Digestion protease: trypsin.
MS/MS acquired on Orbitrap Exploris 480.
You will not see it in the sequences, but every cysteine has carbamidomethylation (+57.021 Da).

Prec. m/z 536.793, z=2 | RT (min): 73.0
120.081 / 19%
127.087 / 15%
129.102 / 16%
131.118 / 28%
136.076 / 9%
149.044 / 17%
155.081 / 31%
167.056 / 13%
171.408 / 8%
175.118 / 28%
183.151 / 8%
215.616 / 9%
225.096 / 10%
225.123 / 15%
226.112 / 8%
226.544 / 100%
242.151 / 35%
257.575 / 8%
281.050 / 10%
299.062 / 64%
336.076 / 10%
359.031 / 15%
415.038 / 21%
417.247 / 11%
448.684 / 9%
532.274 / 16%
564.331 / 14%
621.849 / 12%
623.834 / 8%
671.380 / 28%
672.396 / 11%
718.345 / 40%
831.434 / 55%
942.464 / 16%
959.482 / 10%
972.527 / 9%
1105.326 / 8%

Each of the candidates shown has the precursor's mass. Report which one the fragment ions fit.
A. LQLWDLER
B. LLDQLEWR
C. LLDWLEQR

Option A, LQLWDLER.

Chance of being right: 99%
Fragment ions: y1 175.118, y3 417.247, y4 532.274, y5 718.345, y6 831.434, y7 959.482, b2 242.151, y7-NH3 942.464, b2-NH3 225.123